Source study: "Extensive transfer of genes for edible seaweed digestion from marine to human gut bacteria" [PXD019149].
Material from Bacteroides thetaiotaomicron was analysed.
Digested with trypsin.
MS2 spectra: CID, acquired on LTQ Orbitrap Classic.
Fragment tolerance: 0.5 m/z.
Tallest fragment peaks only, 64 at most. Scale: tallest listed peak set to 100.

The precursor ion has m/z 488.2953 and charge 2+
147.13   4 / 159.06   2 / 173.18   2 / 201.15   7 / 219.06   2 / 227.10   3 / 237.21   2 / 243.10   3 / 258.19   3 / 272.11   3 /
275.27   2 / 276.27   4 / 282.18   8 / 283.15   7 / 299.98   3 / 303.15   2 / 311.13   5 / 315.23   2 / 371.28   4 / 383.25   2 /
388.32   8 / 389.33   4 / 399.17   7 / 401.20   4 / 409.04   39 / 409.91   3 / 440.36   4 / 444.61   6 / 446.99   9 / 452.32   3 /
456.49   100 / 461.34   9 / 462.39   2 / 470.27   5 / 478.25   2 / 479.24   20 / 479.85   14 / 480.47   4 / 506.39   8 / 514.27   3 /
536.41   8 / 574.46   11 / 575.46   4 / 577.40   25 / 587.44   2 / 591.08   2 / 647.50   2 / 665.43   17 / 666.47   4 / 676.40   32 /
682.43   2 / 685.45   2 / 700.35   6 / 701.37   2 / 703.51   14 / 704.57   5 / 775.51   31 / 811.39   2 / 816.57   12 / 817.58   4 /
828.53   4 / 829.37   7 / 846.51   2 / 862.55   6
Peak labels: [(147.13, "y1 +K"), (506.39, "y4 +PYV"), (577.40, "y5 +A"), (676.40, "y6 +V"), (775.51, "y7 +V"), (388.32, "y7++"), (862.55, "y8 +S"), (201.15, "b2 +IS"), (470.27, "b5 +VVA"), (282.18, "b3-H2O"), (452.32, "b5-H2O"), (173.18, "a2"), (371.28, "a4"), (479.24, "precursor-H2O++")]
Possible peptides:
1. ISVVAPYVK (99%)
Formula: C47H78N10O12; Calculated mass: 974.5801 Da; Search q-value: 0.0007; From protein: Aspartate carbamoyltransferase regulatory chain (pyrI, Q8A9S4); Protein's organism: Bacteroides thetaiotaomicron; Precursor neutral mass: 974.576 Da